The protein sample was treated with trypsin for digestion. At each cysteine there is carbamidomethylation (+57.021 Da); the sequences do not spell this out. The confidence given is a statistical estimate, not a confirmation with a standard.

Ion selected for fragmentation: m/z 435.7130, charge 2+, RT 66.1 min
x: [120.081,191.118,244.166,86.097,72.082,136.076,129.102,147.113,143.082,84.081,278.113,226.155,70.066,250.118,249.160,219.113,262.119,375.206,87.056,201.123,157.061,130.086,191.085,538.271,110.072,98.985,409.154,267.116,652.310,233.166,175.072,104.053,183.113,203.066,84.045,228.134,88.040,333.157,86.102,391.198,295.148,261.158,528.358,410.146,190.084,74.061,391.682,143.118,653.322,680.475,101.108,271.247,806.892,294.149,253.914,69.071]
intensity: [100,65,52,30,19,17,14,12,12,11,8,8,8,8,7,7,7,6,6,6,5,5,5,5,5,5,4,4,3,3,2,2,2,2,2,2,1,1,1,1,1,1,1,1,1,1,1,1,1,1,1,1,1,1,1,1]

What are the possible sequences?
AFNYMPK
Estimated probability: 0.99

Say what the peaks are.
70.066: immonium P; 84.081: immonium K-NH3; 87.056: immonium N; 101.108: immonium K; 104.053: immonium M; 120.081: immonium F; 129.102: y1-H2O; 130.086: y1-NH3; 136.076: immonium Y; 147.113: y1; 191.118: a2; 219.113: b2; 226.155: y2-H2O; 244.166: y2; 250.118: int(NY-CO); 262.119: int(FN); 278.113: int(NY); 333.157: b3; 375.206: y3; 391.682: y6-NH3++; 409.154: int(NYM); 538.271: y4; 652.310: y5

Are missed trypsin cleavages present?
The peptide contains none.

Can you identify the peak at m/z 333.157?
m/z 333.157 is labelled b3, which refers to the first 3 residues (AFN), charge 1+.

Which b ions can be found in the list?
b2 and b3.